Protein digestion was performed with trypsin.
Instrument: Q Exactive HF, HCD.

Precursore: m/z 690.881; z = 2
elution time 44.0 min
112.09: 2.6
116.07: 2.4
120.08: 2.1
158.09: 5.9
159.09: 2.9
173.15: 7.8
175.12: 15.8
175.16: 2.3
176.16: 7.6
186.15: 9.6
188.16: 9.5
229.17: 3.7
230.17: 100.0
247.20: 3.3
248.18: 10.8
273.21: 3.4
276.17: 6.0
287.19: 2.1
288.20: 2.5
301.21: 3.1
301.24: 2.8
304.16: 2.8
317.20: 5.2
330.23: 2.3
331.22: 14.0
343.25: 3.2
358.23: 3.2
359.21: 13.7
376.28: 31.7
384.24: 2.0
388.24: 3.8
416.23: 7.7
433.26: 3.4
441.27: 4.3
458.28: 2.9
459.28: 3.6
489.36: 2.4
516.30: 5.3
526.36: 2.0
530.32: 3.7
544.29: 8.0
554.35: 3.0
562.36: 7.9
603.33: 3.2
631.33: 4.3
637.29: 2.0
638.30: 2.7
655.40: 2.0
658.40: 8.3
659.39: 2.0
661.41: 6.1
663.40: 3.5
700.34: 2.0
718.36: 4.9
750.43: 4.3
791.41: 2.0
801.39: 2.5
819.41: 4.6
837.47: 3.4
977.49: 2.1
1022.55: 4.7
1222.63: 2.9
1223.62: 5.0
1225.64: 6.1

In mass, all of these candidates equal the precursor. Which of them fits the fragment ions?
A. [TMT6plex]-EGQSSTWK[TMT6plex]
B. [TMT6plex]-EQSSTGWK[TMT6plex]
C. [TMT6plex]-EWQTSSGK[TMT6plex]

Option A.

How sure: almost certain, 99%
Assignments:
- 159.09: imm(W)
- 230.17: intact tag
- 331.22: a1
- 359.21: b1
- 376.28: y1
- 388.24: a2
- 416.23: b2
- 516.30: a3
- 544.29: b3
- 562.36: y2
- 603.33: a4
- 631.33: b4
- 663.40: y3
- 700.34: b5-H2O
- 718.36: b5
- 750.43: y4
- 791.41: a6
- 801.39: b6-H2O
- 819.41: b6
- 837.47: y5
- 1022.55: y7